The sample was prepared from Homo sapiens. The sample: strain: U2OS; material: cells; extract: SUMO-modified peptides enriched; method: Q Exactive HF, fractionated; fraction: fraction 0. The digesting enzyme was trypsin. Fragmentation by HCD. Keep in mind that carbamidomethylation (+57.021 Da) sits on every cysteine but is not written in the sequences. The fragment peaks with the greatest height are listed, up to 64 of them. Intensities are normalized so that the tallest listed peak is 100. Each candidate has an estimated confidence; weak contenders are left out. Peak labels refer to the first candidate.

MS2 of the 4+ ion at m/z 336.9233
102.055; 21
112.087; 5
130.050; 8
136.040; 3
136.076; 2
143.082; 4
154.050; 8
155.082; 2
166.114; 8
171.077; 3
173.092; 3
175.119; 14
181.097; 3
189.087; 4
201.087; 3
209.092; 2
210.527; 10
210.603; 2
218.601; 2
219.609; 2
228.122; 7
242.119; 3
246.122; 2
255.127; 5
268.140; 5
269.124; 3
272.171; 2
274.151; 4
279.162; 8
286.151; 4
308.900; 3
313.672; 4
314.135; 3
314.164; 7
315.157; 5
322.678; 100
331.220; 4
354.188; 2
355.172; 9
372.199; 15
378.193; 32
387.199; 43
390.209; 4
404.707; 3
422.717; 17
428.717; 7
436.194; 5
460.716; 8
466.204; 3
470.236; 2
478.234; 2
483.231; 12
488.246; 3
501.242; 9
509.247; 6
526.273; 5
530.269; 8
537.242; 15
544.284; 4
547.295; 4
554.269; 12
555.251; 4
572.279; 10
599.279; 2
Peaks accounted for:
- a1, 102.055
- immonium R-NH3, 112.087
- y2^2+, 166.114
- AE-CO internal, 173.092
- y1, 175.119
- AE internal, 201.087
- b4-H2O^2+, 242.119
- b2-H2O, 268.140
- b2-NH3, 269.124
- y4^2+, 274.151
- b2, 286.151
- y5-H2O^2+, 313.672
- EPS internal, 314.135
- y5-NH3^2+, 314.164
- y5^2+, 322.678
- y2, 331.220
- RSQ-H2O internal, 354.188
- b3-H2O, 355.172
- RSQ internal, 372.199
- y6-H2O^2+, 378.193
- y6^2+, 387.199
- y7^2+, 422.717
- PSER internal, 470.236
- y8-NH3^2+, 478.234
- b4-H2O, 483.231
- b4, 501.242
- y9^2+, 530.269
- a5, 544.284
- y4, 547.295
- b5-H2O, 554.269
- b5-NH3, 555.251
- b5, 572.279
Leading candidate: ERSQAEPSERR (0.99)
Theoretical neutral mass: 1343.6542 Da
Bond coverage: 7 of 10
Source protein: U4/U6.U5 tri-snRNP-associated protein 1 (SART1, O43290)
Measured neutral mass: 1343.664 Da
Stretches of unproven order: E1-R2, S3-Q4, S8-E9